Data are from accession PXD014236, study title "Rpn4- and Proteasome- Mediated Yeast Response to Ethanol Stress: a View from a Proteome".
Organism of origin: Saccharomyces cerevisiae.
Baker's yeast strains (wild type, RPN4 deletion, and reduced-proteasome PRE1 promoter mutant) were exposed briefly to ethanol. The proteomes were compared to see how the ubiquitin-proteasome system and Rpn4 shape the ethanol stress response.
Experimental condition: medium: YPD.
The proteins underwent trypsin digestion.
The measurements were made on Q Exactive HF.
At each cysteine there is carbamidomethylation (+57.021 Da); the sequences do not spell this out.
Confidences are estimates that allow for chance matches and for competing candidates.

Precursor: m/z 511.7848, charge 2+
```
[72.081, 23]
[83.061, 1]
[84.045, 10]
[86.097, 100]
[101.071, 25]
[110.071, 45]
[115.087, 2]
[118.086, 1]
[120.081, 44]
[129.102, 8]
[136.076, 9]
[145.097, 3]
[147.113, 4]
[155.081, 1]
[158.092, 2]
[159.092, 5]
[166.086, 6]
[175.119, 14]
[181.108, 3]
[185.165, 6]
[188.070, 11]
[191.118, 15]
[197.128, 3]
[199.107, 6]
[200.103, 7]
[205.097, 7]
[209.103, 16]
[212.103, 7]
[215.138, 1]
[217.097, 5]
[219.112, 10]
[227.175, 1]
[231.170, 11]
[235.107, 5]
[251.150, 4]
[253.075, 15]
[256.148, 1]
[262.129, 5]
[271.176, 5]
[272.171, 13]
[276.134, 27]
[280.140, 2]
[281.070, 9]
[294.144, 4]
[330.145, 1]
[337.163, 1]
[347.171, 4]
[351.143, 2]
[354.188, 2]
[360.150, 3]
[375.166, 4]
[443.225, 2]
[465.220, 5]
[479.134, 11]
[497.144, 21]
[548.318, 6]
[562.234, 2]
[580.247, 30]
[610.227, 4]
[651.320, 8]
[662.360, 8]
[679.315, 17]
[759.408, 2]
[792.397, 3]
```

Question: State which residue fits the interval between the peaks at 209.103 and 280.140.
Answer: Gap: 71.037 | Match: alanine (A) | Residue mass: 71.037

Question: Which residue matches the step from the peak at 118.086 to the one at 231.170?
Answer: The separation is 113.084, consistent with leucine or isoleucine (L/I) at residue mass 113.084.

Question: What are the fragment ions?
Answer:
- 118.086: y1
- 231.170: y2
- 209.103: b2
- 280.140: b3
- 337.163: b4
- 465.220: b5
- 580.247: b6
- 679.315: b7
- 792.397: b8
- 262.129: b3-H2O
- 562.234: b6-H2O
- 181.108: a2
- 651.320: a7
- 200.103: int. AAG
- 227.175: int. IL
- 72.081: Imm-V
- 84.045: Imm-Q-NH3
- 86.097: Imm-L/I
- 101.071: Imm-Q
- 110.071: Imm-H

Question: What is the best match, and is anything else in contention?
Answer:
- HAAGQDVILV (very strong, 99%)

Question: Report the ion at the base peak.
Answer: m/z 86.097: Imm-L/I, the immonium ion of leucine or isoleucine.

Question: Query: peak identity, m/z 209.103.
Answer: You are looking at b2 at m/z 209.103, which corresponds to the first 2 residues (HA), charge 1+.